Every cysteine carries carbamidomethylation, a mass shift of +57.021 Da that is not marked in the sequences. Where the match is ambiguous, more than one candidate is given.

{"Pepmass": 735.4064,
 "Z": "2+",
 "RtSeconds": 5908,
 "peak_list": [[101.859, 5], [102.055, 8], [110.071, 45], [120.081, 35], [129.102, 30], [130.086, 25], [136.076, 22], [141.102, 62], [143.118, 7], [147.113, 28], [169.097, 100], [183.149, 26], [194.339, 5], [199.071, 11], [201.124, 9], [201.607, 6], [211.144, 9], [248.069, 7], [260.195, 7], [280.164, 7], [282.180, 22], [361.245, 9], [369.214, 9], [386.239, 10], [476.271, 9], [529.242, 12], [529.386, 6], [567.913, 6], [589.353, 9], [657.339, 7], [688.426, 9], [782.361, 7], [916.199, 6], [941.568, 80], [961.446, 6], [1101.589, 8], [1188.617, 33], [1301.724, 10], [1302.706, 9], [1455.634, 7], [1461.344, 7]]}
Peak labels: y1 +K = 147.113, y2 +L = 260.195, y3 +T = 361.245, y4 +D = 476.271, y5 +L = 589.353, y6 +V = 688.426, y9 +PGV = 941.568, y10 +C = 1101.589, y11 +S = 1188.617, y12 +L = 1301.724, b2 +AP = 169.097, b3 +L = 282.180, b4 +S = 369.214, b5 +C = 529.242, y1-H2O = 129.102, y1-NH3 = 130.086, a2 = 141.102, PL-CO internal = 183.149, LS internal = 201.124, PL internal = 211.144, SC internal = 248.069
Proposed peptides: {"APLSCPGVVLDTLK": "99%"}
Chemical formula: C65H112N16O20S; Calculated monoisotopic mass: 1468.7960 Da; Precursor error: +1.6 ppm; Matched intensity: 70%; Bonds covered: 10 of 13; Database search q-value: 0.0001; Measured neutral mass: 1468.798 Da

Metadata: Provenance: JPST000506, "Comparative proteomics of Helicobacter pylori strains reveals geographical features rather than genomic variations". Conditions of this sample: organism: Helicobacter pylori. Proteins were subjected to digestion with trypsin.